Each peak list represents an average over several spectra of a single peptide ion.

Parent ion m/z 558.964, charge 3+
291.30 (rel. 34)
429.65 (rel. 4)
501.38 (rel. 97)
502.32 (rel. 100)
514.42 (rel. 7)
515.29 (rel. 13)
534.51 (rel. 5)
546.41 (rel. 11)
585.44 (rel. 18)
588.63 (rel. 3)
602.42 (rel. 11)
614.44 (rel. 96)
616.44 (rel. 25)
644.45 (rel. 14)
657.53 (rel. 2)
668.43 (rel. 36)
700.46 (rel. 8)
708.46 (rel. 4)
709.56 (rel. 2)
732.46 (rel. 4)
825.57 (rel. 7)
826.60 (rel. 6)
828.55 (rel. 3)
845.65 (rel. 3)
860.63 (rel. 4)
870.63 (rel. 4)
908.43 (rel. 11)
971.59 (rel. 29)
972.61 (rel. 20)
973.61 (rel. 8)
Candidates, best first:
  [iTRAQ4plex]-GQMFVGSGVDVYK[iTRAQ4plex], 0.90
Mods: an iTRAQ 4-plex tag on the N-terminus and an iTRAQ 4-plex tag on K13; Molecular formula: C70[13C]6H119N17[15N]2O21S; Calculated monoisotopic mass: 1673.8691 Da; Matched intensity: 17%; Backbone bonds with an ion: 4 of 12; Order not shown by the fragments: G1-F4, V5-G8, D10-Y12
Fragment assignments:
| m/z | ion |
|---|---|
| 291.30 | y1 |
| 668.43 | y4 |
| 534.51 | y9^2 |
| 908.43 | b8 |
| 602.42 | b11-H2O^2 |

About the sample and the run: Sample: Arabidopsis thaliana. Ion dissociation was performed by CID. Expect fragment mass errors of up to 0.5 m/z.